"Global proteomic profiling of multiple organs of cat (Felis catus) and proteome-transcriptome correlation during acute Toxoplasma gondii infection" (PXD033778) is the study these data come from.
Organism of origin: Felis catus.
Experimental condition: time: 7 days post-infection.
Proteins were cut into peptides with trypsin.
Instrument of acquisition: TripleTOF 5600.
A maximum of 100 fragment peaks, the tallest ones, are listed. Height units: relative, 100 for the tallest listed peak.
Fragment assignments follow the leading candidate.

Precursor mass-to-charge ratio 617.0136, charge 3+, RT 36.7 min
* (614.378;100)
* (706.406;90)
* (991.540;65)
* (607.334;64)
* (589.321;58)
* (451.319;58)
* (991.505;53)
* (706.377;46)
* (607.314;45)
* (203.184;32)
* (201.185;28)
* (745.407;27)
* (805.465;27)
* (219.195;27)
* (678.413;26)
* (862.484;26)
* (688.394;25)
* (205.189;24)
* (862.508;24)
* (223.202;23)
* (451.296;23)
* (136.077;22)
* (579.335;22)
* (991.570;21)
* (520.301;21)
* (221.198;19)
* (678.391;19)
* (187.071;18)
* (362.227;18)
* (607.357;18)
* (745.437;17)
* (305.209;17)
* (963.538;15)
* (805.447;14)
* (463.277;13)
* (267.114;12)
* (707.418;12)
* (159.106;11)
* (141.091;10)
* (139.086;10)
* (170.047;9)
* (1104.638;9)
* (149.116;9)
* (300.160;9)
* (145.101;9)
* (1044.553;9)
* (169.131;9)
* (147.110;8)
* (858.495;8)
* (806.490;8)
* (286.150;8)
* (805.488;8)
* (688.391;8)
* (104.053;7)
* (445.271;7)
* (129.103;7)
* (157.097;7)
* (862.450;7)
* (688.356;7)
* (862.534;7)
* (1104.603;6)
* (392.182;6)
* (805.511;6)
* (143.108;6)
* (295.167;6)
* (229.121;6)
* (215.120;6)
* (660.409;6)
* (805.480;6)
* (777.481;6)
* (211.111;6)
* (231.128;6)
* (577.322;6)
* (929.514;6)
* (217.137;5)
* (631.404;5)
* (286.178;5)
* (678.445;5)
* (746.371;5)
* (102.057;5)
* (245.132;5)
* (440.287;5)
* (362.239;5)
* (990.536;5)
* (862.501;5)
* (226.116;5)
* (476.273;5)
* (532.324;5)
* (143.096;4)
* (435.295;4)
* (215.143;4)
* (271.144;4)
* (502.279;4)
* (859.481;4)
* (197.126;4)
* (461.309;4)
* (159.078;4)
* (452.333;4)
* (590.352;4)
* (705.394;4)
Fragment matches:
* 104.053 = Imm-M
* 136.077 = Imm-Y
* 305.209 = cleaved tag
* 362.239 = b1
* 435.295 = a2
* 445.271 = b2-H2O
* 451.319 = y1
* 463.277 = b2
* 520.301 = b3
* 579.335 = a4
* 589.321 = b4-H2O
* 607.334 = b4
* 614.378 = y2
* 688.394 = b5-H2O
* 706.406 = b5
* 805.465 = b6
* 858.495 = y4
* 862.501 = b7
* 963.538 = a8
* 991.540 = b8
* 1044.553 = y6
* 1104.603 = b9
Peptide call: [+304.2054]-GTGSVVGELMYK[+304.2054]
Est. probability: 0.99
Chemical formula: C68[13C]14H137N19[15N]2O24S
Precursor mass error: -4.7 ppm
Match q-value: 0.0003
Source protein: EF-hand domain-containing protein (SLC25A12, A0ABI7Z6T5)
Location: 359-370
Species: Felis catus
Order not shown by the fragments: none